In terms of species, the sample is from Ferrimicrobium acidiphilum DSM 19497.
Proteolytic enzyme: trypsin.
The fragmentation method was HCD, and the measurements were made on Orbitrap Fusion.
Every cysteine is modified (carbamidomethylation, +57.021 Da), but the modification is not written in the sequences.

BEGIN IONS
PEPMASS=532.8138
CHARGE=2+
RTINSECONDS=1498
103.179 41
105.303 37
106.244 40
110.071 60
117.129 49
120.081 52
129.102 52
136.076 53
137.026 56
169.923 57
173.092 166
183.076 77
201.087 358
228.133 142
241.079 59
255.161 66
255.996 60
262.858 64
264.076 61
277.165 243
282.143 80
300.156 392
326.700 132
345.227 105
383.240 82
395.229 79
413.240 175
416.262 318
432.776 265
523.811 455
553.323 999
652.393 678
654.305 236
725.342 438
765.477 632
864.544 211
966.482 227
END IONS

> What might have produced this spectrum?
EAVLVHALGR - 99%

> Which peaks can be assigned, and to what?
y3 345.227, y4 416.262, y5 553.323, y5²⁺ 277.165, y6 652.393, y6²⁺ 326.700, y7 765.477, y7²⁺ 383.240, y8 864.544, y8²⁺ 432.776, b2 201.087, b3 300.156, b4 413.240, b2-H2O 183.076, b3-H2O 282.143, b4-H2O 395.229, a2 173.092, precursor-H2O²⁺ 523.811, imm(H) 110.071
Apparently also in the isolation window: VGAIAGCYVR (2+, m/z 533.28): b3 228.133, y5 654.305, y6 725.342, y9 966.482